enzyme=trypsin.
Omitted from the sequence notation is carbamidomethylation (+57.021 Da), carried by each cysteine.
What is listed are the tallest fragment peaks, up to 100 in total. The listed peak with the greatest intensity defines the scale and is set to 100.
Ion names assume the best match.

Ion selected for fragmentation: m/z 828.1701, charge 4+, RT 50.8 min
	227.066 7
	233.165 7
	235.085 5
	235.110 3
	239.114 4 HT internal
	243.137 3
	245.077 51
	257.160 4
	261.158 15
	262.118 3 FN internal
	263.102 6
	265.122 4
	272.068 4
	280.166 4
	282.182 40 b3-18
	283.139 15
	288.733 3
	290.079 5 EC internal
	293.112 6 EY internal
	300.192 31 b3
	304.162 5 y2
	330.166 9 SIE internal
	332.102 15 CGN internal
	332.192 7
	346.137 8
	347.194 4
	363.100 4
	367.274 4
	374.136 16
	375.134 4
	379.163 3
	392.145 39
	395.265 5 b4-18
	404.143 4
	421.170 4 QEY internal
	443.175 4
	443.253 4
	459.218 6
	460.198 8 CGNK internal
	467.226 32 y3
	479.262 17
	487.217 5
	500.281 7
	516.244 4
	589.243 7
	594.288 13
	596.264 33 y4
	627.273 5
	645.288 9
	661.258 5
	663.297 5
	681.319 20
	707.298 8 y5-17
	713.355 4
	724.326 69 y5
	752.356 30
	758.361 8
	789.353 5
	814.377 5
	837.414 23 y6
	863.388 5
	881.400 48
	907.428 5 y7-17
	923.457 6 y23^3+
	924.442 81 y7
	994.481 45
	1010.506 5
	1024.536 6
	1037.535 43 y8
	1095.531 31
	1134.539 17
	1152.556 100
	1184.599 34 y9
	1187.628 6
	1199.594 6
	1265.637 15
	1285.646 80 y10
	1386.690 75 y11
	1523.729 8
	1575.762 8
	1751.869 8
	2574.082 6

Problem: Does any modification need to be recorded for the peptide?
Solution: Negative.

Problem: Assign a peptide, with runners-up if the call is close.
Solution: IVSIECGNKPLSLFNNHTTFLSIQEYER [0.99]

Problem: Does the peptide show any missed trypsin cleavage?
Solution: No missed cleavages.

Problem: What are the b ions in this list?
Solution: b3.

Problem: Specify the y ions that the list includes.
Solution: y2, y3, y4, y5, y6, y7, y8, y9, y10, y11 and y23.

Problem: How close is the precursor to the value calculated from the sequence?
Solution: Theory gives m/z 828.1698; the error is then +0.4 ppm.